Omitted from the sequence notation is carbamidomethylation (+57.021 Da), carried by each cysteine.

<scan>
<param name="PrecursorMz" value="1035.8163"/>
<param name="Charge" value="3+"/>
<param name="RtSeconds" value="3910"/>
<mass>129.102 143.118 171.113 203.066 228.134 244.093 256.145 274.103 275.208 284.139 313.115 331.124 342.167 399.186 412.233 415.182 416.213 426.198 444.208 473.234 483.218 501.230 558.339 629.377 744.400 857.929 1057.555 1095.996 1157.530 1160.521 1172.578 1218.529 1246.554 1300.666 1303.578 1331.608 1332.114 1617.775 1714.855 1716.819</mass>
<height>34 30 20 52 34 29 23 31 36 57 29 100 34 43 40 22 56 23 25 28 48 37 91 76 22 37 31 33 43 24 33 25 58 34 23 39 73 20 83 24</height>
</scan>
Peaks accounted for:
m/z 275.208: y2 +KK
m/z 558.339: y4 +PW
m/z 629.377: y5 +A
m/z 744.400: y6 +D
m/z 1057.555: y9 +LAE
m/z 1172.578: y10 +D
m/z 1300.666: y11 +K
m/z 1714.855: y15
m/z 857.929: y15^2
m/z 1095.996: y19^2
m/z 1160.521: y20^2 +E
m/z 1246.554: y22^2 +GD
m/z 1331.608: y24^2 +GL
m/z 203.066: b2 +SD
m/z 274.103: b3 +A
m/z 331.124: b4 +G
m/z 444.208: b5 +L
m/z 501.230: b6 +G
m/z 129.102: y1-18
m/z 313.115: b4-18
m/z 426.198: b5-18
m/z 483.218: b6-18
m/z 416.213: a5
m/z 473.234: a6
m/z 143.118: internal GL-28
m/z 171.113: internal GL
m/z 228.134: internal GLG
m/z 244.093: internal DAG
m/z 256.145: internal PW-28
m/z 284.139: internal PW
m/z 412.233: internal PWK
m/z 415.182: internal LGDE
m/z 1332.114: y24^2 iso1
Peptide: SDAGLGLGDETDEMPSTEKDLAEDAPWKK
Confidence: very strong
Alternative assignments: n/a
Modifications: none
Molecular formula: C131H205N33O52S
Theoretical neutral mass: 3104.4132 Da
Matched intensity: 87%
Bonds covered: 16 of 28
Protein: Filamin-C (FLNC, Q14315)
Protein's organism: Homo sapiens
Neutral mass: 3104.427 Da
Residues whose order the peaks leave open: S1-D2, G8-D9, T11-M14, P15-E18, L21-E23, P26-W27

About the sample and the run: The sample was prepared from Homo sapiens. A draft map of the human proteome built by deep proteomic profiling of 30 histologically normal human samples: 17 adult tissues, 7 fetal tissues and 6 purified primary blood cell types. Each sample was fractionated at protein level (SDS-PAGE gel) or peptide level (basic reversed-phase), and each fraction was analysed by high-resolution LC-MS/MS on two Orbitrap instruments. Experimental condition: clinical group: histologically normal; time: adult; material: prostate; extract: basic reversed-phase peptide fractionation; method: basic reversed-phase fractionation, LTQ Orbitrap Elite; fraction: 22. MS/MS fragmentation: HCD.